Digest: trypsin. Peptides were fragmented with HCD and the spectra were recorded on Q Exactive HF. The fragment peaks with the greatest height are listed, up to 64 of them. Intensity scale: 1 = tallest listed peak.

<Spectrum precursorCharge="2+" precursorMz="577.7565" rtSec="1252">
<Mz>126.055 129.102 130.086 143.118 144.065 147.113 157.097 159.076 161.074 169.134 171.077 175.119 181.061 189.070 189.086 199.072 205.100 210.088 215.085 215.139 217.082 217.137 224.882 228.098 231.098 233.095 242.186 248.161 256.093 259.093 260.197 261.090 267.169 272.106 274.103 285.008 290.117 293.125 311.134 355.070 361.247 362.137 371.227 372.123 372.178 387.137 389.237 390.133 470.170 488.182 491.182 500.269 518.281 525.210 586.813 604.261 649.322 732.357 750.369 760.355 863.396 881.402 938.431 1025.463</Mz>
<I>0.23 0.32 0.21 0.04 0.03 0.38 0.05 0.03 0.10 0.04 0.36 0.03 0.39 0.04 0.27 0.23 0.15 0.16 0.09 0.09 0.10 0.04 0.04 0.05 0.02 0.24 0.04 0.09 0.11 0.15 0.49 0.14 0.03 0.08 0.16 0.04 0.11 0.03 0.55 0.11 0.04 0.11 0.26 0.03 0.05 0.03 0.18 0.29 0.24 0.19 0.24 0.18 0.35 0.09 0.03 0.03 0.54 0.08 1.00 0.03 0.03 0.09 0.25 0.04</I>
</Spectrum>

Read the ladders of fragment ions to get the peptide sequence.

The precursor, m/z 577.7565 with charge state 2+, has neutral mass 1153.498 Da.

y ions, from the C-terminus, starting at water plus a proton (19.018):
y1 147.113: +128.095 = K
y2 260.197: +113.084 = L/I
y3 389.237: +129.040 = E
y4 518.281: +129.044 = E
y5 649.322: +131.041 = M
y6 750.369: +101.047 = T
y7 881.402: +131.033 = M
y8 938.431: +57.029 = G
y9 1025.463: +87.032 = S
Subtracting the last y ion from MH+: 129.04 = E

Take a proton (1.007) as the start and read the b series from the N-terminus:
b2 217.082: +216.075 = a gap that could be D + T, or E + S
b3 274.103: +57.021 = G

The matched peptide is ESGMTMEELK, calculated mass 1153.500 Da. Note that the steps do not separate L from I.

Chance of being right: 0.99
Peaks accounted for: 129.10 y1-H2O; 130.09 y1-NH3; 147.11 y1; 161.07 int GM-CO; 189.07 int GM; 189.09 a2; 199.07 b2-H2O; 205.10 int MT-CO; 215.09 int MT-H2O; 217.08 b2; 231.10 int EE-CO; 233.10 int MT; 242.19 y2-H2O; 256.09 b3-H2O; 259.09 int EE; 260.20 y2; 261.09 int ME; 272.11 int GMT-H2O; 274.10 b3; 290.12 int GMT; 362.14 int TME; 371.23 y3-H2O; 372.12 int MEE-H2O; 372.18 int EEL; 387.14 b4-H2O; 389.24 y3; 390.13 int MEE; 488.18 b5-H2O; 491.18 int TMEE; 500.27 y4-H2O; 518.28 y4; 649.32 y5; 732.36 y6-H2O; 750.37 y6; 863.40 y7-H2O; 881.40 y7; 938.43 y8; 1025.46 y9